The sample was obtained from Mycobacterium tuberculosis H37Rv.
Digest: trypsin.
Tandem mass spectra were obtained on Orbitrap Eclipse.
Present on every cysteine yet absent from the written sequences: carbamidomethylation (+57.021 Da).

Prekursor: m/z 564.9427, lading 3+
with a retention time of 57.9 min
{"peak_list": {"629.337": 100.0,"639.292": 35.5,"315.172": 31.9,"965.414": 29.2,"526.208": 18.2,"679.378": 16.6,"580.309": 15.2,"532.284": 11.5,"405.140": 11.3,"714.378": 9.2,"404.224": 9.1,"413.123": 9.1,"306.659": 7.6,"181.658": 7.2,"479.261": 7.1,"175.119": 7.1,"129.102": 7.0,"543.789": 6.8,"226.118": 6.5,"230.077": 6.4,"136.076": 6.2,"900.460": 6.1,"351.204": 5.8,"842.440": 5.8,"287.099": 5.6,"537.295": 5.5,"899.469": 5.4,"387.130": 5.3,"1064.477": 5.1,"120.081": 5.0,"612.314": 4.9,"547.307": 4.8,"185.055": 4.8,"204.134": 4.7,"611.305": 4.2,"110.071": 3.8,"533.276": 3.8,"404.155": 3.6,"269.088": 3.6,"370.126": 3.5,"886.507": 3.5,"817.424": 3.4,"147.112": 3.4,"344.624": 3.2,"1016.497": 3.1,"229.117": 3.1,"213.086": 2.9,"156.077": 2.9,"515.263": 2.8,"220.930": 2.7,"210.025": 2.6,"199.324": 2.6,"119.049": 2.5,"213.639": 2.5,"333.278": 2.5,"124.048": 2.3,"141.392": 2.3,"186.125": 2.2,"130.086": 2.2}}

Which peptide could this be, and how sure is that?
  CDHLLPDGGVPQTQR (99%)

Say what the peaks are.
  110.07 immonium H
  175.12 y1
  213.09 int(PD)
  226.12 int(PQ)
  306.66 y5-NH3(2+)
  315.17 y5(2+)
  404.22 y3
  413.12 b3
  526.21 b4
  532.28 y4
  612.31 y5-NH3
  629.34 y5
  639.29 b5
  842.44 y8
  965.41 b9
  1064.48 b10
Probable co-eluting peptide: DNGYVTGAFGK (2+, m/z 564.77): y1 147.11, y2 204.13, b2 230.08, b3 287.10, y3 351.20, y5 479.26, y6 580.31, y7 679.38